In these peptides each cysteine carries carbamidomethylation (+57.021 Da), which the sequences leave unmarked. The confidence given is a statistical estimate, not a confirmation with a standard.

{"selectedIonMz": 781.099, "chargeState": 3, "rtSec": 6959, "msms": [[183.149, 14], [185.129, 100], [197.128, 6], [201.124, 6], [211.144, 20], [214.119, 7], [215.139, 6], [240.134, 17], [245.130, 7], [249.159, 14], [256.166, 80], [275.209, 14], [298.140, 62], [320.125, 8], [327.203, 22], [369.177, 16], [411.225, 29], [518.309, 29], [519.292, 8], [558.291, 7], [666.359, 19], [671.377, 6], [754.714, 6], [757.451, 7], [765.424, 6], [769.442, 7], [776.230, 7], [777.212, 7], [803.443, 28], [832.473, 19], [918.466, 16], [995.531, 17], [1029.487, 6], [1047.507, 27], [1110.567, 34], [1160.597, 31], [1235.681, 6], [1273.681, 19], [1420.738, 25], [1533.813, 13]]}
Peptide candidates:
- LAAIAAPAEIFLLEDGIDGWKK, 0.99
Modified residues: none
Molecular formula: C110H173N25O31
Theoretical neutral mass: 2340.2729 Da
Cleavages seen: 10 of 21
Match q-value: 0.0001
Peaks accounted for: 185.129 b2 | 240.134 AAP internal | 256.166 b3 | 275.209 y2 | 298.140 PAE internal | 327.203 AAIA internal | 369.177 APAE internal | 411.225 PAEI internal | 518.309 y4 | 558.291 PAEIF internal | 671.377 PAEIFL internal | 803.443 y7 | 918.466 y8 | 1047.507 y9 | 1160.597 y10 | 1273.681 y11 | 1420.738 y12

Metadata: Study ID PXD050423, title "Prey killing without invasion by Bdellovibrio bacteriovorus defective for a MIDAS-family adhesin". Sample details: organism: Escherichia coli prey with Bdellovibrio bacteriovorus predator; strain: B. bacteriovorus HD100 Δbd0875 on E. coli S17-1; material: empty bdelloplasts enriched by Percoll gradient; genotype: predator deletion of bd0875 (MIDAS adhesin). Peptides were produced with trypsin as the protease. These are HCD spectra acquired on Q Exactive.